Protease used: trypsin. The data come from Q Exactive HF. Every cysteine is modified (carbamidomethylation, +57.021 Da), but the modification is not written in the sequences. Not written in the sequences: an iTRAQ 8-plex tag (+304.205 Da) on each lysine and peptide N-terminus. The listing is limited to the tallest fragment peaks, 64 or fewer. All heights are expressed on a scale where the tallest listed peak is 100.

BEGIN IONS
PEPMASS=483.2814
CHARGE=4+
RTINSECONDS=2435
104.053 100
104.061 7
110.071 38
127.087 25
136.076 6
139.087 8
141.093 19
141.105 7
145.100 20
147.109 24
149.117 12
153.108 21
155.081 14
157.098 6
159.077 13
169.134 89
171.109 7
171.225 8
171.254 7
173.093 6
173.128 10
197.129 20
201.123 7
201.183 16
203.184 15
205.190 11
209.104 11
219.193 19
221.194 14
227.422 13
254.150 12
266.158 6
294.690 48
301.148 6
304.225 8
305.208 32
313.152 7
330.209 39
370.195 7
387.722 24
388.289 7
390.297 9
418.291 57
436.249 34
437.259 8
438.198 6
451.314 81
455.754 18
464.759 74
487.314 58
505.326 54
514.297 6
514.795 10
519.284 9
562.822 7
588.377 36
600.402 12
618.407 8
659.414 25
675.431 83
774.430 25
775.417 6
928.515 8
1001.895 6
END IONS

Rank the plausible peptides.
ISLGMPVGPN(deam)AHK
Assignment confidence: very strong, 99%
Close rivals: none found

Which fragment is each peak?
imm M at 104.05, imm H at 110.07, internal GP-CO at 127.09, internal GP at 155.08, internal VG at 157.10, internal PV-CO at 169.13, internal SL-CO at 173.13, internal PV at 197.13, internal SL at 201.12, internal AH at 209.10, internal PVG at 254.15, y2 2+ at 294.69, y3 2+ at 330.21, y4 2+ at 387.72, a1 at 390.30, b1 at 418.29, y5 2+ at 436.25, y1 at 451.31, y6 2+ at 464.76, b2-H2O at 487.31, b2 at 505.33, y7 2+ at 514.30, y8 2+ at 562.82, y2 at 588.38, b3-H2O at 600.40, b3 at 618.41, y3 at 659.41, b4 at 675.43, y4 at 774.43, y6 at 928.52

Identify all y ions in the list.
y1, y2, y3, y4, y5, y6, y7 and y8.

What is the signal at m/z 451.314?
Assignment for m/z 451.314: y1, i.e. the last residue (K), charge 1+.

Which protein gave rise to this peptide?
SAP domain-containing protein (A0A8C2XTE3), residues 598 to 610 (other genes whose proteins hold it: 2).

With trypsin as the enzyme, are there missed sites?
There are none.